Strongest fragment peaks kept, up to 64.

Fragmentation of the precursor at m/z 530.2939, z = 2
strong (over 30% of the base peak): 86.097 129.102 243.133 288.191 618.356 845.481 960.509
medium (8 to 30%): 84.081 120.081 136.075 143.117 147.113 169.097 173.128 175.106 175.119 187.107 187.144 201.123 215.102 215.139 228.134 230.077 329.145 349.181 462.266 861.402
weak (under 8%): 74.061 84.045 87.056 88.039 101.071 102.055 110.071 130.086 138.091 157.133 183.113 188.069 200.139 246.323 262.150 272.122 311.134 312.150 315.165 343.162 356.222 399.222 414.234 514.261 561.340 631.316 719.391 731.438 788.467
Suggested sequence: VN[Deamidated]GGIGVISSR
Match confidence: 0.99
Modified residues: deamidation on N2
Elemental formula: C44H78N14O16
Calculated mass: 1058.5720 Da
Cleavages seen: 10 of 10
Marked peaks: y6 (618.356), imm L/I (86.097), y9 (845.481), y10 (960.509), y4 (462.266), a2 (187.107), b2 (215.102), IS-CO internal (173.128), y1 (175.119), b4 (329.145), y3 (349.181), GGI internal (228.134), IS internal (201.123), N[Deamidated]GG internal (230.077), b4-H2O (311.134), y5 (561.340), y8 (788.467), y7 (731.438), y9-H2O(2+) (414.234), N[Deamidated]GGI internal (343.162), b3 (272.122), IS-H2O internal (183.113), y2 (262.150)

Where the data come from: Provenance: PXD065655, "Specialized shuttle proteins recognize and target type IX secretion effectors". The sample originates from Flavobacterium johnsoniae. Experimental condition: strain: CJ1827 (streptomycin-resistant derivative of ATCC 17061); material: cell lysate; medium: Casitone Yeast Extract (CYE); extract: anti-GFP co-immunoprecipitation after DSSO cross-linking. Cleaved with trypsin. Spectra were acquired on Q Exactive Plus. The peak lists were processed by MaxQuant, which moves fragments of known charge to their 1+ m/z.